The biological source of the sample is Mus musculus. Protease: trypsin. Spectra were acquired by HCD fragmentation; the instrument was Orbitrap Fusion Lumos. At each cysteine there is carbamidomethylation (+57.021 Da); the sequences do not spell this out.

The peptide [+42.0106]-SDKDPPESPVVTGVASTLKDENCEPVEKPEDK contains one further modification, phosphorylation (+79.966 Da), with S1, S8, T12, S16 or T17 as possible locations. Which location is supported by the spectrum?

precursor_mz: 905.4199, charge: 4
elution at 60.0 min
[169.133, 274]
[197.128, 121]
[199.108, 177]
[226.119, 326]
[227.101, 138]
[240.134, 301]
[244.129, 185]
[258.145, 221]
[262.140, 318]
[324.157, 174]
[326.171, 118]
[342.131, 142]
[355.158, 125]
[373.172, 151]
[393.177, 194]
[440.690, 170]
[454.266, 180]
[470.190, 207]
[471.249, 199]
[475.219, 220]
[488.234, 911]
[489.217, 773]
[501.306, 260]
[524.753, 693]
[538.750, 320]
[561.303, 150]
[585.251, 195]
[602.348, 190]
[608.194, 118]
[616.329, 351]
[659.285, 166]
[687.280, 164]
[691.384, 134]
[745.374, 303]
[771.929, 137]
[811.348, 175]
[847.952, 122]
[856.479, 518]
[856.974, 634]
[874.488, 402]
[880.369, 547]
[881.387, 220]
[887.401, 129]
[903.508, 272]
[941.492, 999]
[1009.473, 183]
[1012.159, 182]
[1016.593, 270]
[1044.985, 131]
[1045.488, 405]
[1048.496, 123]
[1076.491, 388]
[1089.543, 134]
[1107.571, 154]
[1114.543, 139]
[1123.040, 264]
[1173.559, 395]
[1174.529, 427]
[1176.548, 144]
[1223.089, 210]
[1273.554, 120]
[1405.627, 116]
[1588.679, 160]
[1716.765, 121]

The observation of y21²⁺ at 1173.559 and y22²⁺ at 1223.089 is consistent with S8 and inconsistent with T12. It is S8, and not S1, that fits b5 at 585.251 and b7 at 811.348. The modification must be on S8, not on S16, to fit y20²⁺ at 1123.040, y21²⁺ at 1173.559 and y22²⁺ at 1223.089. The site is S8, and the peptide is written [+42.0106]-SDKDPPES[+79.9663]PVVTGVASTLKDENCEPVEKPEDK.

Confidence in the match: strong, 95%
Ions assigned: 262.140 is y2; 488.234 is y4; 616.329 is y5; 745.374 is y6; 941.492 is y8; 471.249 is y8²⁺; 1588.679 is y13; 1716.765 is y14; 1009.473 is y17²⁺; 1044.985 is y18²⁺; 1123.040 is y20²⁺; 1173.559 is y21²⁺; 1223.089 is y22²⁺; 373.172 is b3; 585.251 is b5; 811.348 is b7; 244.129 is y2-H2O; 355.158 is b3-H2O; 470.190 is b4-H2O; 880.369 is b8-H3PO4; 440.690 is b8-H3PO4²⁺; 489.217 is b9-H3PO4²⁺; 1076.491 is b10-H3PO4; 538.750 is b10-H3PO4²⁺; 169.133 is internal-PV-CO; 197.128 is internal-PV; 199.108 is internal-PE-CO; 227.101 is internal-PE; 240.134 is internal-EK-H2O; 258.145 is internal-EK; 324.157 is internal-PPE; 326.171 is internal-EPV; 342.131 is internal-PED; 454.266 is internal-PVEK